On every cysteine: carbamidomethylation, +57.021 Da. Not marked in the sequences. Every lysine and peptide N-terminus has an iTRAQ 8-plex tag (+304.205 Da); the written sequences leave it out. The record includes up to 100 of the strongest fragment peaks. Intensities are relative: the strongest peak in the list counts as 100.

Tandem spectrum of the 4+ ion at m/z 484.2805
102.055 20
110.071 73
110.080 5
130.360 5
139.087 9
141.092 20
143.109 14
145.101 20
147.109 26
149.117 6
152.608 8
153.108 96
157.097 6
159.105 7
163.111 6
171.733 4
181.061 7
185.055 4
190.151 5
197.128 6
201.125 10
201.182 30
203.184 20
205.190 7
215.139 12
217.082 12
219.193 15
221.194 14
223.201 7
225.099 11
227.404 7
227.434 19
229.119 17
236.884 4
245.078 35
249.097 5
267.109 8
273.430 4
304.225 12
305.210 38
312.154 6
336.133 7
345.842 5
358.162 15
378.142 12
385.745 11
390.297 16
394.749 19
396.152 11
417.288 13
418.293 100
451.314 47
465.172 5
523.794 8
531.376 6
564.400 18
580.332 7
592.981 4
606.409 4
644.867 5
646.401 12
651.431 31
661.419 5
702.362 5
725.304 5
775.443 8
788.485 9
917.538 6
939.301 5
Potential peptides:
  ILDEIEEHSIK: 0.99
Mods: only the fixed ones
Monoisotopic mass: 1933.0982 Da
Explained intensity: 42%
Bond coverage: 10 of 10
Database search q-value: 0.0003
Neutral mass: 1933.093 Da
Order not shown by the fragments: none
Matched peaks: 102.055 [imm(E)]; 110.071 [imm(H)]; 305.210 [intact tag]; 385.745 [y4-H2O++]; 390.297 [a1+]; 394.749 [y4++]; 418.293 [b1+]; 451.314 [y1+]; 523.794 [y6++]; 531.376 [b2+]; 564.400 [y2+]; 580.332 [y7++]; 646.401 [b3+]; 651.431 [y3+]; 702.362 [y9++]; 775.443 [b4+]; 788.485 [y4+]; 917.538 [y5+]

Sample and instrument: The sample was sourced from Capra hircus. Conditions of this sample: strain: Anhui white goat; material: ovary; itraq mix: prepubertal and pubertal ovaries. The protein sample was treated with trypsin for digestion. The instrument was Q Exactive HF.